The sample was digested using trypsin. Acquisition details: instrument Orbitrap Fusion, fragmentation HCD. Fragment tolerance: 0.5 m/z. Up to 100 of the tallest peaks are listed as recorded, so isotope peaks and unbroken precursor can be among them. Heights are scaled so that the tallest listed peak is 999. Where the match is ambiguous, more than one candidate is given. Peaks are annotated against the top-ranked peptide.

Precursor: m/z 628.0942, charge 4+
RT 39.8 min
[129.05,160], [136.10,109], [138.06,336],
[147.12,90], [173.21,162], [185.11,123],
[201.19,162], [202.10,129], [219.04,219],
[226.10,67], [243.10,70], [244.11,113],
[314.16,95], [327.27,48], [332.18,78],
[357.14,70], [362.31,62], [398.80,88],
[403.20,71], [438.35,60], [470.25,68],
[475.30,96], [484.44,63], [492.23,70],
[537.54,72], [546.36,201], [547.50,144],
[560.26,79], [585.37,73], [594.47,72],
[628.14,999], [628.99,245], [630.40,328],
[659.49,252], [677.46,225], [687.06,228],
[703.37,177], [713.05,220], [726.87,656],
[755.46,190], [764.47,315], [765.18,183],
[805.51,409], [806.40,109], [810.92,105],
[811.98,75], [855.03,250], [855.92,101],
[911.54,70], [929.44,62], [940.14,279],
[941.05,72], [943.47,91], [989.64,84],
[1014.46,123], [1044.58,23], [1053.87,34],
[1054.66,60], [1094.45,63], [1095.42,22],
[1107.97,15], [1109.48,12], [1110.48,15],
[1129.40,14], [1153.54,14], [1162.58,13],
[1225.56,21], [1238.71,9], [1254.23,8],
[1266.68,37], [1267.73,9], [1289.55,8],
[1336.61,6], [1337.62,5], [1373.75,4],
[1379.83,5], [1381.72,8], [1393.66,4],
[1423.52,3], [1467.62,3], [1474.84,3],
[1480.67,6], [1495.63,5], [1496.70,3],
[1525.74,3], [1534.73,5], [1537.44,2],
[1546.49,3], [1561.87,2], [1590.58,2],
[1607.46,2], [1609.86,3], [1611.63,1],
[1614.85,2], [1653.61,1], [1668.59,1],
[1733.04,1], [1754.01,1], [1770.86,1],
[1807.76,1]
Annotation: 136.10 imm(Y), 201.19 b(2)-H2O+, 219.04 b(2)+, 314.16 b(3)-H2O+, 327.27 y(6)++, 332.18 b(3)+, 537.54 y(15)+++, 677.46 y(12)++, 703.37 y(20)+++ or b(20)+++, 713.05 y(13)++, 726.87 y(21)+++, 764.47 y(22)+++, 805.51 y(15)++, 855.03 y(16)++, 911.54 y(17)++, 940.14 y(18)++, 989.64 y(19)++, 1609.86 y(15)+
Interpretation: AM[Oxidation]LAEVGLVGKAPGRYNLHLGGNR (99%)
Modifications: oxidation on M2; Molecular formula: C109H181N35O31S; Matched intensity: 36%; Bond coverage: 10 of 23; Precursor neutral mass: 2508.348 Da; Residues whose order the peaks leave open: A1-M2, A4-E5, G10-K11, P13-L18, H19-R24